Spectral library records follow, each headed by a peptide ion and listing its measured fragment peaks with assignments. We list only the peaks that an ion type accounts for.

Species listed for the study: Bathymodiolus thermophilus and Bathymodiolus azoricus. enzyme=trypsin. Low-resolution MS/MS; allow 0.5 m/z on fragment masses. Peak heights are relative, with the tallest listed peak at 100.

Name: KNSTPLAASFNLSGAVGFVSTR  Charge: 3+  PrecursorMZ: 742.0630
363.4 20 y3
462.4 16 y4
604.6 7 y12 2+
609.4 29 y5
610.4 8 y5 M+1
623.0 15 b12 2+
666.4 93 y6
667.4 26 y6 M+1
678.0 6 y13 2+
695.1 10 b14 2+
712.5 17 b7
713.5 8 b7 M+1
721.7 33 y14 2+
730.2 100 b15 2+
765.5 33 y7
771.2 40 b16-H2O 2+
780.2 74 b16 2+
783.5 5 b8
808.6 38 b17 2+
836.5 12 y8
873.2 11 b18-H2O 2+
882.1 24 b18 2+
893.5 25 y9
894.6 12 y9 M+1
897.6 8 y18 2+
922.7 20 b19-H2O 2+
931.7 63 b19 2+
975.3 50 b20 2+
980.5 25 y10
981.5 11 y10 M+1
1025.8 9 b21 2+
Conf.: near certain

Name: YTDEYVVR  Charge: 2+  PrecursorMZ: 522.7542
175.1 9 y1
237.2 21 a2
265.2 28 b2
274.4 10 y2
362.3 3 b3-H2O
373.3 14 y3
380.3 4 b3
509.2 11 b4
510.2 4 b4 M+1
513.9 100 parent-H2O 2+
536.3 19 y4
537.3 6 y4 M+1
665.5 13 y5
672.4 6 b5
753.3 4 b6-H2O
771.4 3 b6
780.5 92 y6
781.5 39 y6 M+1
870.5 6 b7
881.4 11 y7
882.5 6 y7 M+1
Conf.: near certain

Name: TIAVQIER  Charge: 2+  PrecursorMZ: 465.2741
187.1 29 a2
215.1 23 b2
286.3 10 b3
304.3 3 y2
357.4 4 a4
385.3 5 b4
386.4 1 b4 M+1
417.3 6 y3
418.2 1 y3 M+1
456.6 13 parent-H2O 2+
513.4 2 b5
545.3 17 y4
546.3 4 y4 M+1
644.4 14 y5
645.4 4 y5 M+1
715.5 100 y6
716.4 30 y6 M+1
Conf.: near certain

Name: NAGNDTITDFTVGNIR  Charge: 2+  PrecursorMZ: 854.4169
402.4 14 y3
459.4 58 y4
460.3 11 y4 M+1
558.4 32 y5
573.3 12 b6
659.4 45 y6
660.5 8 y6 M+1
668.4 10 b7-H2O
669.3 21 b7-NH3
761.8 8 y14 2+
797.6 17 y15 2+
806.6 25 y7
807.5 10 y7 M+1
845.2 64 parent-H2O 2+
902.4 10 b9
921.6 28 y8
922.6 8 y8 M+1
1022.5 100 y9
1023.5 52 y9 M+1
1032.5 15 b10-NH3
1033.5 9 b10-NH3 M+1
1135.7 29 y10
1136.6 20 y10 M+1
1231.6 18 b12-H2O
1236.7 18 y11
1237.7 15 y11 M+1
1249.5 12 b12
1351.8 13 y12
Conf.: near certain